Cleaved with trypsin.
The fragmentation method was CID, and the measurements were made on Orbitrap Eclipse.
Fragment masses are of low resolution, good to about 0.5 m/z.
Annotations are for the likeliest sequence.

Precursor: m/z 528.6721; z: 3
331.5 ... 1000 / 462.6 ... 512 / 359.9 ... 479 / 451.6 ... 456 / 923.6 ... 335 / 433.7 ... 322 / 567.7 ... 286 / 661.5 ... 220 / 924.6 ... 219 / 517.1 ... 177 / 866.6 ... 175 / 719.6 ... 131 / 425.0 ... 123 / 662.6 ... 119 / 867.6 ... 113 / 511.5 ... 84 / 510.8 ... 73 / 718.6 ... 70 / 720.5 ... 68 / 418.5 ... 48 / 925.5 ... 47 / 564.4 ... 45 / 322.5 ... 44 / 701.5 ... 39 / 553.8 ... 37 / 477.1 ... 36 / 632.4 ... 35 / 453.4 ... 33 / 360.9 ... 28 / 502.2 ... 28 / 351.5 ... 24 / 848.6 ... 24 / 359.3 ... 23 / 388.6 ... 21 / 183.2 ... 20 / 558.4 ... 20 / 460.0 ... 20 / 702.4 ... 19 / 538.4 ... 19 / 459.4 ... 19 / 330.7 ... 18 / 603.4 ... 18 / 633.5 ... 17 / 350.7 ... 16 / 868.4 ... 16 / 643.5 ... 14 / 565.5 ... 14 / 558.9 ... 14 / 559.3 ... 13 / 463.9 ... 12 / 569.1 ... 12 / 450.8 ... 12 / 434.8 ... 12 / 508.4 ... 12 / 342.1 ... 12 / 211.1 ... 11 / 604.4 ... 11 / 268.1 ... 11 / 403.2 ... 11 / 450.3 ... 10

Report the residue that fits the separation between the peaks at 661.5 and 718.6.
Peak-to-peak difference 57.1; matches glycine (G), residue mass 57.0.

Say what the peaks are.
451.6 is y1; 564.4 is y2; 661.5 is y3; 331.5 is y3(2+); 718.6 is y4; 359.9 is y4(2+); 477.1 is y6(2+); 418.5 is b1; 632.4 is b3; 719.6 is b4; 866.6 is b5; 923.6 is b6; 462.6 is b6(2+); 510.8 is b7(2+); 567.7 is b8(2+); 453.4 is b6-18(2+); 425.0 is b5-18(2+) or y5-17(2+); 433.7 is y5(2+) or b5(2+); 565.5 is y2+i; 633.5 is b3+i; 662.6 is y3+i; 720.5 is b4+i; 867.6 is b5+i; 924.6 is b6+i

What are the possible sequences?
[TMTpro]-LLTSFGPLK[TMTpro] (high, 99%)

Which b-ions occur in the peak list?
b1, b3, b4, b5, b6, b7 and b8.

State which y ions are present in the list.
y1, y2, y3, y4 and y6.

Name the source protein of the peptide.
Splicing factor U2AF 65 kDa subunit (U2af2, P26369), residues 278 to 286.